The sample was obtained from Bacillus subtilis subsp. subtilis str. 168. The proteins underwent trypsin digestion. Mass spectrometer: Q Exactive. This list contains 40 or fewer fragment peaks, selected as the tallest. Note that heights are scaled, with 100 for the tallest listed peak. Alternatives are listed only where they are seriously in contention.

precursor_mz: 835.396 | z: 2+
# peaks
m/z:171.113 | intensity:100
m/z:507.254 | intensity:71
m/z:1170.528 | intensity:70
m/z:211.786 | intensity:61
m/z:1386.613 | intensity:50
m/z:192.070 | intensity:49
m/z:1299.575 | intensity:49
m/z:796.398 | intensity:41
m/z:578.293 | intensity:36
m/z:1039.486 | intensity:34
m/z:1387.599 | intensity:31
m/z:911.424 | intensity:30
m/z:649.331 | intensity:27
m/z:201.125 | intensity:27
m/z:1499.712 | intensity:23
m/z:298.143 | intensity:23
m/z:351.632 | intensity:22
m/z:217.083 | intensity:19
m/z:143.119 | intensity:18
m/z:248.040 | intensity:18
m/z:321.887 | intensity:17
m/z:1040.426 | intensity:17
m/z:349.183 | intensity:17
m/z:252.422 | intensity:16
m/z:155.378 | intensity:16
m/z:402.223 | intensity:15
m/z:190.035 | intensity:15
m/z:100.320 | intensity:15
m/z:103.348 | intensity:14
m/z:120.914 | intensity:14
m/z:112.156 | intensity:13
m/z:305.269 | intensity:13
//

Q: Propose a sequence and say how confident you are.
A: VALSEMQDFAAGTSSR, confident

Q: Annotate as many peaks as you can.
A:
mz,ion
143.119,a2
171.113,b2
201.125,LS internal
217.083,SE internal
349.183,y3
507.254,y5
578.293,y6
649.331,y7
796.398,y8
911.424,y9
1039.486,y10
1170.528,y11
1299.575,y12
1386.613,y13